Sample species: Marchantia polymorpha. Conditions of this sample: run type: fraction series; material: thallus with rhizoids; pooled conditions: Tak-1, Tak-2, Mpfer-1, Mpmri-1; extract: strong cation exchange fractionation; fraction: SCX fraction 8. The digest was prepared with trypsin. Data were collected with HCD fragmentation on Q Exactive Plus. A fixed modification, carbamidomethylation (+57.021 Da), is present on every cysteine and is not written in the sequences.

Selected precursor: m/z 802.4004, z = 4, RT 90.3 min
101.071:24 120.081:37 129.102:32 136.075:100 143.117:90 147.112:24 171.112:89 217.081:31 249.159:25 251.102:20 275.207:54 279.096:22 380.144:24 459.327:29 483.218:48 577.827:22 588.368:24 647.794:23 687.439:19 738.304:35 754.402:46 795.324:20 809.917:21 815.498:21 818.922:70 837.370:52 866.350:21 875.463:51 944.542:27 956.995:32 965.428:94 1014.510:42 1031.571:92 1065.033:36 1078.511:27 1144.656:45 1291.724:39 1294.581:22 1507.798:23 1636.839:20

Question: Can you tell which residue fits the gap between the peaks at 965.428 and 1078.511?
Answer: It works out to 113.083, which fits leucine or isoleucine (L/I) (residue mass 113.084).

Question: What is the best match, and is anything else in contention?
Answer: VAEDAHDVQLTDYIESEFLSEQVEAIKK
Reliability: 99%
Also possible: n/a

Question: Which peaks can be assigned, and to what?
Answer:
ion	m/z
Q immonium	101.071
F immonium	120.081
y1-H2O	129.102
Y immonium	136.075
a2	143.117
y1	147.112
b2	171.112
internal-TD	217.081
internal-DY-CO	251.102
y2	275.207
internal-DY	279.096
internal-TDY	380.144
y4	459.327
b9++	483.218
y5	588.368
b12++	647.794
y6	687.439
b7	738.304
y13++	754.402
y14-H2O++	809.917
y7	815.498
y14++	818.922
b8	837.370
y15++	875.463
y8	944.542
y16++	956.995
b9	965.428
y17++	1014.510
y9	1031.571
y18++	1065.033
b10	1078.511
y10	1144.656
y11	1291.724
b12	1294.581
y13	1507.798
y14	1636.839

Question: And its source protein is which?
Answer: Ferritin (AXG93_4019s1050, A0A176WMX0), residues 204 to 231.

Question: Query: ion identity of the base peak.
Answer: The peak at m/z 136.075 is the ion Y immonium, which here means the immonium ion of tyrosine.

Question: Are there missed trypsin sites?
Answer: Missed sites: 1, after K27.